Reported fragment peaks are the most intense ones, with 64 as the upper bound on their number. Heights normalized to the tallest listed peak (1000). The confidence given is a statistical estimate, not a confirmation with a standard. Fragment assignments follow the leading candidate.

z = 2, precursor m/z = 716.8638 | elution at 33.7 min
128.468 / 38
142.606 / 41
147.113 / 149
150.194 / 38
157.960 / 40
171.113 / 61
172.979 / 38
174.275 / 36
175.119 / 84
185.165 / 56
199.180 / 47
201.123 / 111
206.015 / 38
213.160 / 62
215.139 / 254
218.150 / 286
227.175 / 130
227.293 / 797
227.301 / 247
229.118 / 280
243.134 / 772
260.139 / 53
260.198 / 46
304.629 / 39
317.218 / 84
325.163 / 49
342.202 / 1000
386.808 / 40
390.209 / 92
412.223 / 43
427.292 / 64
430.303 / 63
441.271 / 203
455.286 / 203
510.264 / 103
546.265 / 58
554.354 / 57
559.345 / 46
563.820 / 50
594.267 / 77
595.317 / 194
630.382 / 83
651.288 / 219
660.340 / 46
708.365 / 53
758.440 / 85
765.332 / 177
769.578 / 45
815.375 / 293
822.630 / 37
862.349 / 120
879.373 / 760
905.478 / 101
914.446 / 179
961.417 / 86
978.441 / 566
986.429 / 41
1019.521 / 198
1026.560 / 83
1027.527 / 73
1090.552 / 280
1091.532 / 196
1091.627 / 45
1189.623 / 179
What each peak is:
175.119: y1 +R
390.209: y3 +SQ
594.267: y5 +GM[Oxidation]
651.288: y6 +G
765.332: y7 +N
879.373: y8 +N
978.441: y9 +V
1091.532: y10 +L
546.265: y10^2
229.118: b2 +ID
342.202: b3 +I
455.286: b4 +L
554.354: b5 +V
815.375: y8-CH4SO
862.349: y8-NH3
914.446: y9-CH4SO
961.417: y9-NH3
1027.527: y10-CH4SO
201.123: a2
427.292: a4
185.165: int. LV-CO
199.180: int. IL-CO
213.160: int. LV
227.175: int. IL
441.271: int. DILV
Best candidate: IDILVNNGGM[Oxidation]SQR
Reliability: 0.99
Chemical formula: C58H101N19O21S; Calculated monoisotopic mass: 1431.7140 Da; Precursor mass error: -0.7 ppm; Explained intensity: 51%; Bonds covered: 9 of 12; From protein: Dehydrogenase/reductase SDR family member 7 (DHRS7, Q9Y394); Residues: 132-144; Precursor neutral mass: 1431.713 Da; Stretches of unproven order: I1-D2, G9-M10, S11-Q12

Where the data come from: The biological material was derived from Homo sapiens. Proteolysis was carried out with trypsin. Spectra from Orbitrap Exploris 480, fragmentation method HCD.